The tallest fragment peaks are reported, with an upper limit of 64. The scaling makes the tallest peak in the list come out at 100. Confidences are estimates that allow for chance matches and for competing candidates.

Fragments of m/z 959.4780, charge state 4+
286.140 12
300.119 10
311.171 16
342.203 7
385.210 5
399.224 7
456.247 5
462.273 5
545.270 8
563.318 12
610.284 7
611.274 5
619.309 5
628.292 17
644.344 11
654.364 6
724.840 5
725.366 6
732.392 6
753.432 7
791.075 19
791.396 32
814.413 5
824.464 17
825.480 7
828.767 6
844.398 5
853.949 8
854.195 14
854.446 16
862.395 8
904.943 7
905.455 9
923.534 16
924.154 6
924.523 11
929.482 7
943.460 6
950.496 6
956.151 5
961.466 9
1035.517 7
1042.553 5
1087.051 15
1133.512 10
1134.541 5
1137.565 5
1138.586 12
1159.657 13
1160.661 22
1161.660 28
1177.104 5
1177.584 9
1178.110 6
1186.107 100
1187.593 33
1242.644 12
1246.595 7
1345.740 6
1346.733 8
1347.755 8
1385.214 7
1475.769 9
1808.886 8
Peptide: TSEPNVYAVGDIIPTPM(+57.02)LAHMASAEC(+57.02)VVAVEHIAGK (outside chance)
Assignments: 654.364 [y6], 753.432 [y7], 824.464 [y8], 923.534 [y9], 462.273 [y9++], 1808.886 [y17], 904.943 [y17++], 628.292 [b6], 862.395 [b8], 961.466 [b9], 1133.512 [b11], 1246.595 [b12], 1187.593 [b33+++], 300.119 [b3-H2O], 610.284 [b6-H2O], 611.274 [b6-NH3], 844.398 [b8-H2O], 943.460 [b9-H2O], 286.140 [internal GDI], 311.171 [internal PNV], 342.203 [internal DII], 385.210 [internal VGDI], 399.224 [internal GDII], 545.270 [internal PNVYA], 644.344 [internal PNVYAV]

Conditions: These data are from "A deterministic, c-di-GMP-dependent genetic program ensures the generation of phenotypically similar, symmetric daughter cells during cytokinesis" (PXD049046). The sample was obtained from Myxococcus xanthus. The sample: material: cells; treatment: biotin 100 µM and cephalexin 35 µg/ml; time: 4 h; medium: 1% CTT liquid medium; extract: streptavidin enrichment of biotinylated proteins, on-bead tryptic digest. The proteins underwent trypsin digestion. The spectra come from Orbitrap Exploris 480, and fragmentation was by HCD.